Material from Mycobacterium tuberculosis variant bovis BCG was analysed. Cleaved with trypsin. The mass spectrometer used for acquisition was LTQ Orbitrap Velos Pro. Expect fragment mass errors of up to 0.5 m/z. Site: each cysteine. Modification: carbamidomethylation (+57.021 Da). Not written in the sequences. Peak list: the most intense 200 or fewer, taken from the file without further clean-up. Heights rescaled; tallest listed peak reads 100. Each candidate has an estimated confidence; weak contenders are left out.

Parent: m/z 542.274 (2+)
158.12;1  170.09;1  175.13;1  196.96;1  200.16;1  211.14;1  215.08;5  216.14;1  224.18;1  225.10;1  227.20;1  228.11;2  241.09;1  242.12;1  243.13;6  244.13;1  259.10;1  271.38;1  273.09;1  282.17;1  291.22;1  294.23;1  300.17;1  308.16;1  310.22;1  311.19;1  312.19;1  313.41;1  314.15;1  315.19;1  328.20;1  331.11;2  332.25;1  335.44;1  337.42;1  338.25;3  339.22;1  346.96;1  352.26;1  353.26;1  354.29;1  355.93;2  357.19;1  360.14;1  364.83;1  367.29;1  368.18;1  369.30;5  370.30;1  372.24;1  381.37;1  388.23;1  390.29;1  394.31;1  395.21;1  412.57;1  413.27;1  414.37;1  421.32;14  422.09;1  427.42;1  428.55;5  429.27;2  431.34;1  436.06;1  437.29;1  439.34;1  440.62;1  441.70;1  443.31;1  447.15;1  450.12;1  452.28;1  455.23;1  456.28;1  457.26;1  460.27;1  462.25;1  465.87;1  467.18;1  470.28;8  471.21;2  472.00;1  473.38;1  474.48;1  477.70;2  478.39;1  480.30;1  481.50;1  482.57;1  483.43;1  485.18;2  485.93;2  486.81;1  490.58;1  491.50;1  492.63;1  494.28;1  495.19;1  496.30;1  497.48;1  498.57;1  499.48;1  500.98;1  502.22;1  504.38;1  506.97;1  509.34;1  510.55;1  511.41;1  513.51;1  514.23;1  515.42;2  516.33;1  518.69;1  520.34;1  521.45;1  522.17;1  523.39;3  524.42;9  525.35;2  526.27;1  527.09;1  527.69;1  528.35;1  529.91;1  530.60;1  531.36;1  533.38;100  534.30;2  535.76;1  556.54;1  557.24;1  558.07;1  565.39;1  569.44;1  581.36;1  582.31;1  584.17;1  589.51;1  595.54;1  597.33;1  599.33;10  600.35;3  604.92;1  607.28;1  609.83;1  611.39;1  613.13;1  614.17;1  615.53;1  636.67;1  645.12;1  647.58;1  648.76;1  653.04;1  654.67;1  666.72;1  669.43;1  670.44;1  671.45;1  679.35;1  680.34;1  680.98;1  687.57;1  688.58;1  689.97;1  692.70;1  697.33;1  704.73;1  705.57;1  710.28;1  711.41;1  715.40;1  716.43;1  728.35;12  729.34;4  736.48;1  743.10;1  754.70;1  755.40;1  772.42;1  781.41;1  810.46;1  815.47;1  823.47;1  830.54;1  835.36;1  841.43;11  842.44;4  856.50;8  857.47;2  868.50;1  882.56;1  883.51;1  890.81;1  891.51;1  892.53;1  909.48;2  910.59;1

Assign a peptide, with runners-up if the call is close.
EILEETGHR - high, 99%

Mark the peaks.
533.38 parent-H2O²⁺, 421.32 y7²⁺, 728.35 y6, 841.43 y7, 599.33 y5, 470.28 y4, 243.13 b2, 215.08 a2, 369.30 y3, 842.44 y7+i, 729.34 y6+i, 600.35 y5+i, 338.25 b3-H2O, 477.70 y8²⁺, 471.21 y4+i, 370.30 y3+i

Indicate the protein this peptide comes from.
8-oxo-(d)GTP phosphatase (mutT1, P9WIY3), residues 69 to 77.

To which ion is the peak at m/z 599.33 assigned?
The ion y5 gives the peak at m/z 599.33; it corresponds to the last 5 residues (ETGHR), charge 1+.